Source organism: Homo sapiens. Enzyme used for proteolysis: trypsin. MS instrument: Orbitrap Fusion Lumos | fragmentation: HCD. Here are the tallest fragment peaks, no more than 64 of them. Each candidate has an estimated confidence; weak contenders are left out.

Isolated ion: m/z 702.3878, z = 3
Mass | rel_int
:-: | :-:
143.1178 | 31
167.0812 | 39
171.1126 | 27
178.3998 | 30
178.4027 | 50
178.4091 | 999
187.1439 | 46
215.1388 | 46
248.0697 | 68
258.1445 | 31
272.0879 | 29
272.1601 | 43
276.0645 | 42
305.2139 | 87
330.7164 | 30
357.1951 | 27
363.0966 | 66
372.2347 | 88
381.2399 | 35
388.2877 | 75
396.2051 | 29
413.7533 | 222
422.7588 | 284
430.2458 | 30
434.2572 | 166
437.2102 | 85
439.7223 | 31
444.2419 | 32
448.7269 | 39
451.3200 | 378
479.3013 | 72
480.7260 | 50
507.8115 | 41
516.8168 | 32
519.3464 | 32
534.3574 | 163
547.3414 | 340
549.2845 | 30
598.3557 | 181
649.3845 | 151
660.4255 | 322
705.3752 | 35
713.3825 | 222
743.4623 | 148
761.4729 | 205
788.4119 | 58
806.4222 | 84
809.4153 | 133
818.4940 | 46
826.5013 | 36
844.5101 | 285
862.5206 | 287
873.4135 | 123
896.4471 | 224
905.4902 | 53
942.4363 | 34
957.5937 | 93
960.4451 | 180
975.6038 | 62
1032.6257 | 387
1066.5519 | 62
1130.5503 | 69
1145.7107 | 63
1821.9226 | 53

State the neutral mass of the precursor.
In daltons, 2104.142, from (m/z − 1.00728) × 3.

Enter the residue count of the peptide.
Residues: 13.

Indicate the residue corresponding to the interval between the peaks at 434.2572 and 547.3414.
Spacing 113.0842 -> leucine or isoleucine (L/I), residue mass 113.0841.

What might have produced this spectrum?
(tmtpro)-EILTTLGLSC(cam)DM(ox)K(tmtpro), 99%

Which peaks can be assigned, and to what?
1032.63 [b7], 451.32 [y1], 547.34 [b2], 660.43 [b3], 862.52 [b5], 844.51 [b5-H2O], 896.45 [y5-CH4SO], 713.38 [y3], 761.47 [b4], 598.36 [y2], 960.45 [y5], 434.26 [b1], 534.36 [y2-CH4SO], 649.38 [y3-CH4SO], 743.46 [b4-H2O], 809.42 [y4-CH4SO], 873.41 [y4], 957.59 [b6-H2O], 305.21 [whole tag], 437.21 [y4^2+], 1130.55 [y7], 248.07 [internal SC(cam)], 363.10 [internal SC(cam)D], 1145.71 [b8], 1066.55 [y7-CH4SO], 975.60 [b6], 480.73 [y5^2+], 187.14 [internal LT-CO], 215.14 [internal LT], 272.16 [internal TLG], 276.06 [internal C(cam)D], 448.73 [y5-CH4SO^2+], 942.44 [y5-H2O], 519.35 [a2], 258.14 [internal GLS], 143.12 [internal LG-CO], 357.20 [y3^2+], 171.11 [internal LG]

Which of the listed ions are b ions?
b1, b2, b3, b4, b5, b6, b7 and b8.

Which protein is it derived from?
Biotin--protein ligase (HLCS, P50747), residues 366 to 378.